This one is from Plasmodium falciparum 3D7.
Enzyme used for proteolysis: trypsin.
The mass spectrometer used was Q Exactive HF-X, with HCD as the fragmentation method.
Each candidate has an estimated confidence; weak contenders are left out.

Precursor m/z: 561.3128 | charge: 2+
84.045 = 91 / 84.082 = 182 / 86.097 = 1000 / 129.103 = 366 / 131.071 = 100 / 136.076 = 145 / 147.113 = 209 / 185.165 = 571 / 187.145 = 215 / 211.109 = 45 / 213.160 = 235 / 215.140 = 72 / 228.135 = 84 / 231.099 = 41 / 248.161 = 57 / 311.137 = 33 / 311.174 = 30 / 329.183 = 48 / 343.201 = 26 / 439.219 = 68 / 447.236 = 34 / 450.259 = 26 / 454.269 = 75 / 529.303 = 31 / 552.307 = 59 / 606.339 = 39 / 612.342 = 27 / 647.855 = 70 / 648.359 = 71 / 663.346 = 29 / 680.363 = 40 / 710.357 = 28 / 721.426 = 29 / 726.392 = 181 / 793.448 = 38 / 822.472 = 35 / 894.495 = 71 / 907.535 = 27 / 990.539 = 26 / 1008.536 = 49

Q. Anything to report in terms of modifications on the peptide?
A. No, none to report.

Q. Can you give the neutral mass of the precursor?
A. 1120.611 Da. Working: subtract the proton mass 1.00728 from the m/z, then multiply by 2.

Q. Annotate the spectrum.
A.
* 147.11 = y1
* 439.22 = y3
* 552.31 = y4
* 680.36 = y5
* 793.45 = y6
* 894.50 = y7
* 1008.54 = y8
* 228.14 = b2
* 329.18 = b3
* 129.10 = y1-H2O
* 211.11 = b2-NH3
* 311.17 = b3-H2O
* 187.15 = internal TL-CO
* 215.14 = internal TL
* 343.20 = internal TLQ
* 84.05 = immonium E-H2O
* 84.08 = immonium K-NH3
* 86.10 = immonium L/I
* 136.08 = immonium Y

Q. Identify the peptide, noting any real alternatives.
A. INTLQIYEK (prob. 0.99)

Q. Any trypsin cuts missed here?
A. No missed cleavages.